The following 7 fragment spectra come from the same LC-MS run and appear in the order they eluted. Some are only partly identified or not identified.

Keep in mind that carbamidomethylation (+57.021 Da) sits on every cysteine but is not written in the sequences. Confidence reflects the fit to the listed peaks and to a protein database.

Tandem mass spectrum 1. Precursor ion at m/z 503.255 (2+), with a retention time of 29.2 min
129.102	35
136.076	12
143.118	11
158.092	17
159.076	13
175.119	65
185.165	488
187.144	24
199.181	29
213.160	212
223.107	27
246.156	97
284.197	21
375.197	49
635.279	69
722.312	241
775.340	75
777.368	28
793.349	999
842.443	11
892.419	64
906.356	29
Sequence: LVASMEEAR (99%)
Labelled peaks:
129.102	35	none
136.076	12	none
143.118	11	none
158.092	17	y1-NH3+
159.076	13	AS internal
175.119	65	y1+
185.165	488	a2+
187.144	24	none
199.181	29	none
213.160	212	b2+
223.107	27	none
246.156	97	y2+
284.197	21	b3+
375.197	49	y3+
635.279	69	y5+
722.312	241	y6+
775.340	75	y7-H2O+
777.368	28	none
793.349	999	y7+
842.443	11	none
892.419	64	y8+
906.356	29	none

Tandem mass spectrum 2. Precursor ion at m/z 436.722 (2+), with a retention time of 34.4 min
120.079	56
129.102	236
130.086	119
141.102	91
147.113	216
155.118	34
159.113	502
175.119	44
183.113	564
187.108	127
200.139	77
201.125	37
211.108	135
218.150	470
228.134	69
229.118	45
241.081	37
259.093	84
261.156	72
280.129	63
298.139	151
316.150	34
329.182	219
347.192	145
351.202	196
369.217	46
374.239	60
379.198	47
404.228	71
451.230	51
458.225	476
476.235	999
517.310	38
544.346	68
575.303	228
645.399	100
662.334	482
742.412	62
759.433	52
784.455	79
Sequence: (-17.03)-QVSVEEAK (99%)
Labelled peaks:
120.079	56	none
129.102	236	y1-H2O+
130.086	119	y1-NH3+
141.102	91	none
147.113	216	y1+
155.118	34	none
159.113	502	VS-CO internal
175.119	44	none
183.113	564	a2+
187.108	127	VS internal
200.139	77	y2-H2O+
201.125	37	y2-NH3+
211.108	135	b2+
218.150	470	y2+
228.134	69	none
229.118	45	VE internal
241.081	37	EE-H2O internal
259.093	84	EE internal
261.156	72	none
280.129	63	b3-H2O+
298.139	151	b3+
316.150	34	SVE internal
329.182	219	y3-H2O+
347.192	145	y3+
351.202	196	none
369.217	46	none
374.239	60	none
379.198	47	b4-H2O+
404.228	71	none
451.230	51	none
458.225	476	y4-H2O+
476.235	999	y4+
517.310	38	none
544.346	68	none
575.303	228	y5+
645.399	100	none
662.334	482	y6+
742.412	62	none
759.433	52	none
784.455	79	none

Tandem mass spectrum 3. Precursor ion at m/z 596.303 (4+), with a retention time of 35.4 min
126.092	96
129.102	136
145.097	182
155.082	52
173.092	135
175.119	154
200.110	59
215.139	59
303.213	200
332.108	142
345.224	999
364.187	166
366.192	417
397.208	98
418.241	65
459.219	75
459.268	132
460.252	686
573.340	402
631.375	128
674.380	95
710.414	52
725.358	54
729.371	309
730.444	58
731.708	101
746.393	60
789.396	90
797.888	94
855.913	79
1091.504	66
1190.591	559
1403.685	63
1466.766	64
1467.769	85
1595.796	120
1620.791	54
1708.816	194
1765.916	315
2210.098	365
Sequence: none found

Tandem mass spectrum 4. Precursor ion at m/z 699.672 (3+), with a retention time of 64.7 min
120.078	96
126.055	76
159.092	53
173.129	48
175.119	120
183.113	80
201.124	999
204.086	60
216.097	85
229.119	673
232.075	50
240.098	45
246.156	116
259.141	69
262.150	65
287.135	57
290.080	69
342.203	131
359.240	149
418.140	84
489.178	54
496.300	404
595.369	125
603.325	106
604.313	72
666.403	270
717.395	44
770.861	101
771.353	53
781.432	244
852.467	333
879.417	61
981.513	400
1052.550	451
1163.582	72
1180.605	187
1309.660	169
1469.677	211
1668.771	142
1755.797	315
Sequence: DLLSGAACEQAEADAVHLAR (99%)
Labelled peaks:
120.078	96	none
126.055	76	none
159.092	53	none
173.129	48	none
175.119	120	y1+
183.113	80	none
201.124	999	a2+
204.086	60	none
216.097	85	SGA internal
229.119	673	b2+
232.075	50	AC internal
240.098	45	none
246.156	116	y2+
259.141	69	none
262.150	65	none
287.135	57	SGAA internal
290.080	69	CE internal
342.203	131	b3+
359.240	149	y3+
418.140	84	CEQ internal
489.178	54	ACEQ internal
496.300	404	y4+
595.369	125	y5+
603.325	106	none
604.313	72	none
666.403	270	y6+
717.395	44	none
770.861	101	y14++
771.353	53	none
781.432	244	y7+
852.467	333	y8+
879.417	61	none
981.513	400	y9+
1052.550	451	y10+
1163.582	72	y11-NH3+
1180.605	187	y11+
1309.660	169	y12+
1469.677	211	y13+
1668.771	142	y16+
1755.797	315	y17+

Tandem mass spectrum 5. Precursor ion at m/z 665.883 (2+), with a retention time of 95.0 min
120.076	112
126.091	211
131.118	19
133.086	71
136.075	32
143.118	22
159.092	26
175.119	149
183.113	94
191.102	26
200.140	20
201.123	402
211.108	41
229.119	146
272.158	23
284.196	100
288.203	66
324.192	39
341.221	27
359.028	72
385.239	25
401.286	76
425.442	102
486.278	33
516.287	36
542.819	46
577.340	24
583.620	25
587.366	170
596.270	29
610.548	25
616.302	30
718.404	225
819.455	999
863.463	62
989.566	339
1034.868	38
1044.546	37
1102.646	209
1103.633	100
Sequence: no peptide assigned

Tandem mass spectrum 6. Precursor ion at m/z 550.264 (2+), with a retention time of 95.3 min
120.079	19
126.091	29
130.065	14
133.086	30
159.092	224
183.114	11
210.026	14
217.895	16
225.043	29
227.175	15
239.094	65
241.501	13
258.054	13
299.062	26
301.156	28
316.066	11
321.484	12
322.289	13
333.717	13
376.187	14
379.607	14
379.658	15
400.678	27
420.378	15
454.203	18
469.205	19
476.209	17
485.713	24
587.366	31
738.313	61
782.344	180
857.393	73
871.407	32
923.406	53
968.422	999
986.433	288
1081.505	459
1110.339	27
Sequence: no reliable match

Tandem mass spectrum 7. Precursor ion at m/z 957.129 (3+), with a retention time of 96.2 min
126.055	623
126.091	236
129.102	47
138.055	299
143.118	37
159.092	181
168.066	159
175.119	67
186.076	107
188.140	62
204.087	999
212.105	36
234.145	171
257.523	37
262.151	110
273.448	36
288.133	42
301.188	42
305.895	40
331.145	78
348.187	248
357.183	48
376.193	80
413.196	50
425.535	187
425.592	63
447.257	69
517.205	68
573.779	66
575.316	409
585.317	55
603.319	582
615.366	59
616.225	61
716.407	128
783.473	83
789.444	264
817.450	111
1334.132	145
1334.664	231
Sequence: none found

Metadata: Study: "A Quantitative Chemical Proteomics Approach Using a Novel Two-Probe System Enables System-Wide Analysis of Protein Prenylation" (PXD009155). The study covers Homo sapiens and Mus musculus. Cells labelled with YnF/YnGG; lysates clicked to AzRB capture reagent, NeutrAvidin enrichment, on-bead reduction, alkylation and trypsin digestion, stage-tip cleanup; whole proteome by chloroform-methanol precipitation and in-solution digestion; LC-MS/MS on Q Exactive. The peptides come from proteins digested with trypsin. Data acquired on Q Exactive.